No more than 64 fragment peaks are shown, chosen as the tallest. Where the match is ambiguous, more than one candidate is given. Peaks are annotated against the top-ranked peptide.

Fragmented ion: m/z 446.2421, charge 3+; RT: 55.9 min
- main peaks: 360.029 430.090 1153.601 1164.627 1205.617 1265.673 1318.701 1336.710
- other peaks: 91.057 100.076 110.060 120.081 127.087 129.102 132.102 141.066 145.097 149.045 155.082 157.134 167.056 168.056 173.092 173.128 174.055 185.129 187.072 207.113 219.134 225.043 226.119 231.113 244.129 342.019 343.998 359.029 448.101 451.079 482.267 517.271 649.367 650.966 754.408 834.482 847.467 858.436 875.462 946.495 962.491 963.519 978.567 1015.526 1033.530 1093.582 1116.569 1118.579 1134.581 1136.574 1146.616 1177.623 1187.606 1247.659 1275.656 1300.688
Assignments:
132.102: y(1) +L
219.134: y(2) +S
978.567: y(8)
1093.582: y(9) +D
1164.627: y(10) +A
1265.673: y(11) +T
173.092: b(2) +AT
244.129: b(3) +A
1118.579: b(10)
1205.617: b(11) +S
1146.616: y(10)-H2O
1247.659: y(11)-H2O
155.082: b(2)-H2O
226.119: b(3)-H2O
1187.606: b(11)-H2O
145.097: a(2)
1177.623: a(11)
1336.710: parent
187.072: internal AD
120.081: imm F
Interpretation: ATADDKKLQFSL - high
Modifications: none; Elemental formula: C59H97N15O20; Monoisotopic mass: 1335.7034 Da; Mass error: +0.8 ppm; Explained intensity: 55%; Bonds covered: 6 of 11; Protein: Transcription factor BTF3 (BTF3, P20290); Precursor neutral mass: 1335.704 Da

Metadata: Organism of origin: Homo sapiens. The sample: run type: fraction series; strain: SK-N-MC expressing HLA-A*02:01; material: cells; health: Ewing sarcoma; treatment: untreated; extract: HLA class I peptides (bb7.2 immunoprecipitation); fraction: 2. Protease treatment was omitted before the peptides were measured. Instrument: Orbitrap Fusion.